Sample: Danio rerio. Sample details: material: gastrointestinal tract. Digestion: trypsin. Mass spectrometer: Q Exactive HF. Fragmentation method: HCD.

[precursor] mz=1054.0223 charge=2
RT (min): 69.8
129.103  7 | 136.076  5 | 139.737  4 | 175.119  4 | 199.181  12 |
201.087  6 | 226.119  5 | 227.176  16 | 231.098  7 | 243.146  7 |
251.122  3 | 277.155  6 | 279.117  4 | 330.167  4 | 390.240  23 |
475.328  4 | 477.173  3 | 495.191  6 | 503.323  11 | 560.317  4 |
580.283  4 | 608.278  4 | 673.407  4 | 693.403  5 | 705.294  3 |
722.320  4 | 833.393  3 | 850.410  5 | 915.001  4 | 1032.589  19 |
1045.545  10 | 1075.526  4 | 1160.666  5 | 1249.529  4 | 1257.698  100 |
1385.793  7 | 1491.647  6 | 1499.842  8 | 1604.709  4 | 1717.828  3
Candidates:
1. IIYLLNQGEHFGTTEATEA, 90%
Chemical formula: C94H143N23O32
Error: +1.5 ppm
Cleavages seen: 6 of 18
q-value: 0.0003
Neutral mass: 2106.030 Da
Order taken from the database: N6-Q7, G8-G12, T13-A19
Marked peaks:
Y immonium 136.076
a2+ 199.181
y2-H2O+ 201.087
b2+ 227.176
b3+ 390.240
a4+ 475.328
b4+ 503.323
y7+ 722.320
b15-NH3++ 850.410
y12+ 1249.529
y14+ 1491.647
y15+ 1604.709
y16+ 1717.828